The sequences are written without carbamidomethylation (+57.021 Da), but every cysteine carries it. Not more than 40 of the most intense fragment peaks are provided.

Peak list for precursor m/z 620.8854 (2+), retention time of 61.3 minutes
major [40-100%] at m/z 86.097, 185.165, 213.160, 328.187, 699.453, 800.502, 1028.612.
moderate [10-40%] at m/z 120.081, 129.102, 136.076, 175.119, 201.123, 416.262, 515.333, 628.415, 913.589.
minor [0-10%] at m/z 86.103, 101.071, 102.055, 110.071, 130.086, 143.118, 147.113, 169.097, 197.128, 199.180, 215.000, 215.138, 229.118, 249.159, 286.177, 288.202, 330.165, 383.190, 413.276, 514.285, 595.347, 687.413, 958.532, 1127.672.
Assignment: LVDLTALVGARL
Confidence in the match: near certain, 99%
PTMs: none
Formula: C56H101N15O16
Calculated mass: 1239.7551 Da
Explained intensity: 79%
Bonds covered: 9 of 11
Precursor neutral mass: 1239.756 Da
Order not fixed by the main ion series: G9-A10, R11-L12
Peak annotations: 288.202 [y2], 416.262 [y4], 515.333 [y5], 628.415 [y6], 699.453 [y7], 800.502 [y8], 913.589 [y9], 1028.612 [y10], 1127.672 [y11], 213.160 [b2], 328.187 [b3], 595.347 [b6-H2O], 185.165 [a2], 197.128 [internal-LT-H2O], 201.123 [internal-DL-CO], 215.138 [internal-LT], 229.118 [internal-DL], 286.177 [internal-LTA], 330.165 [internal-DLT], 86.097 [Imm-L/I]

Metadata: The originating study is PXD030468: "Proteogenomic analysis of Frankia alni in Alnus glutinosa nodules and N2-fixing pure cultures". The sample derives from Frankia alni. Proteogenomic comparison of the nitrogen-fixing actinobacterium Frankia alni in symbiosis (Alnus glutinosa root nodules, 21 days after inoculation) with nitrogen-replete pure cultures grown on propionate and ammonium. Proteins were quantified by spectral counting to find those more or less abundant in nodules. Sample details: strain: ACN14a. Cleaved with trypsin. MS/MS acquired on Q Exactive HF.